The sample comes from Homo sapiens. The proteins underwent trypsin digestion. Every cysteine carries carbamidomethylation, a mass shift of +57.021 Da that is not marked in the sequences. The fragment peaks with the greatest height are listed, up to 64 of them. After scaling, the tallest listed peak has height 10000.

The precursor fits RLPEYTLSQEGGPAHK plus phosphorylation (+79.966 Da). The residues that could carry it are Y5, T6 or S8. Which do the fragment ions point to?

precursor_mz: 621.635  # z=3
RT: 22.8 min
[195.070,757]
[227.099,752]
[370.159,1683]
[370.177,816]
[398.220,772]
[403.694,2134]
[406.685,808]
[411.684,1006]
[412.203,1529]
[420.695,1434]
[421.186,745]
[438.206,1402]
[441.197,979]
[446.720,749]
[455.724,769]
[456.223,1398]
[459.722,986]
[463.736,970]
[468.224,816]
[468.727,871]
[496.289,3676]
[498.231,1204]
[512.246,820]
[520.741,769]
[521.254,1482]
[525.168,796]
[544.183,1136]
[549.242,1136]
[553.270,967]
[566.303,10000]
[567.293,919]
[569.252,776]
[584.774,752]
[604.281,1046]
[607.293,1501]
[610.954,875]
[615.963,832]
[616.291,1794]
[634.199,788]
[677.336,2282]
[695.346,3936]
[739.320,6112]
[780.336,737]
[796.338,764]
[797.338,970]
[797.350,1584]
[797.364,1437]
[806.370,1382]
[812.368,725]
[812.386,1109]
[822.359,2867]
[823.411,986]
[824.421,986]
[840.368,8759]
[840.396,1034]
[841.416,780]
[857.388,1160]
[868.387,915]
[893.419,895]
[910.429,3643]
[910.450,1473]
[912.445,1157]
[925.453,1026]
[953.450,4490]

Looking at b5++ at 370.159 and b5 at 739.320, the match is with Y5, not with T6. The site that agrees with b5 at 739.320, b6 at 840.368 and b7 at 953.450 is Y5 and not S8. The modified site is Y5, giving RLPEY[+79.9663]TLSQEGGPAHK.

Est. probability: 0.99
Interpreted peaks:
b5++ 370.159
y8-NH3++ 403.694
b6-H2O++ 411.684
y8++ 412.203
y9-H2O++ 446.720
y9++ 455.724
b7-H2O++ 468.224
b7-H2O++ M+1 468.727
b4 496.289
b8++ 520.741
y6 566.303
b9++ 584.774
p-NH3+++ 615.963
y7-H2O 677.336
y7 695.346
b5 739.320
y14++ 797.350
y8-NH3 806.370
a6 812.368
b6-H2O 822.359
y8 823.411
y8 M+1 824.421
b6 840.368
y9-NH3 893.419
y9 910.429
a7 925.453
b7 953.450